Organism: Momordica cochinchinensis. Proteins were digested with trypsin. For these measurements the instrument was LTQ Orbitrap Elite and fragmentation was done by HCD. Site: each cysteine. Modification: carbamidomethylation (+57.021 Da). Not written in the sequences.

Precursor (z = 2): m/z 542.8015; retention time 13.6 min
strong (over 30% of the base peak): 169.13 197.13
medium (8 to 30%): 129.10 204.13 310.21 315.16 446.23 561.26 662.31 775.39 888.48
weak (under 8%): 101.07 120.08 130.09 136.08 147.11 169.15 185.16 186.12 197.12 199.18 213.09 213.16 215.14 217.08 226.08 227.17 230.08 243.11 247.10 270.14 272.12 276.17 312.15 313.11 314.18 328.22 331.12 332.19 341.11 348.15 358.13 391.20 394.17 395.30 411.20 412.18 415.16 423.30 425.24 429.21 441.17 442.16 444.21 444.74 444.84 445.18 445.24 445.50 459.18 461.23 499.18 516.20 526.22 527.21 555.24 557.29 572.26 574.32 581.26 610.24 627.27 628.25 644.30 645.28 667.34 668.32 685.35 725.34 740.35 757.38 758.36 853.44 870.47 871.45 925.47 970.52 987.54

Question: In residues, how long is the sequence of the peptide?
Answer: 10 residues.

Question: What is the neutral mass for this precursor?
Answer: Result 1083.588 Da; calc: (m/z − 1.00728) × 2.

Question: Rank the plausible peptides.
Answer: PVLLTDNQGK
Estimated confidence: 0.99

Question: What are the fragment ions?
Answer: 101.07 (immonium Q) | 129.10 (y1-H2O) | 130.09 (y1-NH3) | 147.11 (y1) | 169.13 (a2) | 185.16 (VL-CO internal) | 186.12 (y2-H2O) | 197.13 (b2) | 199.18 (LL-CO internal) | 204.13 (y2) | 213.16 (VL internal) | 215.14 (LT internal) | 217.08 (TD internal) | 227.17 (LL internal) | 230.08 (DN internal) | 243.11 (NQ internal) | 310.21 (b3) | 313.11 (TDN-H2O internal) | 314.18 (y3-H2O) | 315.16 (y3-NH3) | 328.22 (LLT internal) | 331.12 (TDN internal) | 332.19 (y3) | 358.13 (DNQ internal) | 395.30 (a4) | 415.16 (DNQG internal) | 423.30 (b4) | 429.21 (y4-NH3) | 444.21 (LTDN internal) | 444.74 (y8 2+) | 446.23 (y4) | 459.18 (TDNQ internal) | 561.26 (y5) | 644.30 (y6-H2O) | 645.28 (y6-NH3) | 662.31 (y6) | 757.38 (y7-H2O) | 758.36 (y7-NH3) | 775.39 (y7) | 870.47 (y8-H2O) | 871.45 (y8-NH3) | 888.48 (y8) | 970.52 (y9-NH3) | 987.54 (y9)

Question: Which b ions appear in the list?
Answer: b2, b3 and b4.

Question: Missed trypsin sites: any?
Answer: The peptide contains none.